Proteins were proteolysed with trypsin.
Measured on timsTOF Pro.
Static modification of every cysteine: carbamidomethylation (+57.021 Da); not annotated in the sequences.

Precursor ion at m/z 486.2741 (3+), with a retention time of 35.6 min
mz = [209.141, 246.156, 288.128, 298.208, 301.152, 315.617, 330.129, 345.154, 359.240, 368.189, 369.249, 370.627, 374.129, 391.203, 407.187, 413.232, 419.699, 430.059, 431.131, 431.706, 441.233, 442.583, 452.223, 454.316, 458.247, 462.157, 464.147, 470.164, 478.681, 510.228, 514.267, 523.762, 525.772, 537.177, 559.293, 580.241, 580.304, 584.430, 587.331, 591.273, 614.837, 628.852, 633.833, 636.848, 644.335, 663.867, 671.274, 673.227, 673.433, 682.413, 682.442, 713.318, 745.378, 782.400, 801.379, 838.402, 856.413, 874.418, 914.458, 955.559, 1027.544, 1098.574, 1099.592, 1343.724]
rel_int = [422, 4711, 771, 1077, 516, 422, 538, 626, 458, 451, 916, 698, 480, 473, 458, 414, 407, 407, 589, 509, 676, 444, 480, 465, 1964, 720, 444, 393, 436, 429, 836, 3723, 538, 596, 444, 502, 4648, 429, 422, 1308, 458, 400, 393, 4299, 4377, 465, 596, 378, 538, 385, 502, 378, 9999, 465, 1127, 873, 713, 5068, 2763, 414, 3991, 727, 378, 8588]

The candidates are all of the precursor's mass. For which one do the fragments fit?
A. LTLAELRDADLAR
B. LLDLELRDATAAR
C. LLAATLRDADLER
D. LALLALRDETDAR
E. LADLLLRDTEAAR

D, i.e. LALLALRDETDAR. The counts of b and y ions that match are 4 for A, 2 for B, 4 for C, 8 for D and 4 for E.

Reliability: 99%
Peaks accounted for: {"y2": 246.16, "b3": 298.21, "int(ALLA)": 369.25, "y7^2+": 431.71, "y9^2+": 523.76, "y10^2+": 580.30, "y5": 591.27, "y11^2+": 636.85, "y12": 1343.72}